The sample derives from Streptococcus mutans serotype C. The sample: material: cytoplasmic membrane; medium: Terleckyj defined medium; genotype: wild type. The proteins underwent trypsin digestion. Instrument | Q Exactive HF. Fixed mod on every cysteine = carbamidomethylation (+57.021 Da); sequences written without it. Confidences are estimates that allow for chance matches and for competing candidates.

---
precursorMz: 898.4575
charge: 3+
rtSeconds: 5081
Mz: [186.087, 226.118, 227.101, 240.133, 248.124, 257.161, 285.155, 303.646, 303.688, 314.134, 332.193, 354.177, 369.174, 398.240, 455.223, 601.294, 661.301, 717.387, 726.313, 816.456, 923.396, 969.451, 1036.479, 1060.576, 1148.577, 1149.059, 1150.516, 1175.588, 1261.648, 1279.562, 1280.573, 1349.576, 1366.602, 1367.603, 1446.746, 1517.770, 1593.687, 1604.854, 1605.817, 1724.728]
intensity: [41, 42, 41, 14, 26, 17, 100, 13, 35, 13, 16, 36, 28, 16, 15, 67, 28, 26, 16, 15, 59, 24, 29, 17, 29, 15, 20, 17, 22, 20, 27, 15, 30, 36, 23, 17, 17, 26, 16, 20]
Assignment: NAVIAASNYNASAGTIDMIVKQEAGGK (high)
Mods: none | Elemental formula: C114H189N33O40S | Mass error: +0.6 ppm | Explained intensity: 33% | Backbone bonds with an ion: 11 of 26 | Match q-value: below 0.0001 | Precursor neutral mass: 2692.351 Da | Order not fixed by the main ion series: N1-A2, A5-A11, G14-I16, M18-I19, K21-E23, A24-K27
Assignments:
- b2, 186.087
- a3, 257.161
- b3, 285.155
- y4, 332.193
- b4, 398.240
- y7, 717.387
- y8, 816.456
- y10, 1060.576
- y23++, 1148.577
- y11, 1175.588
- y14, 1446.746
- y15, 1517.770
- y16, 1604.854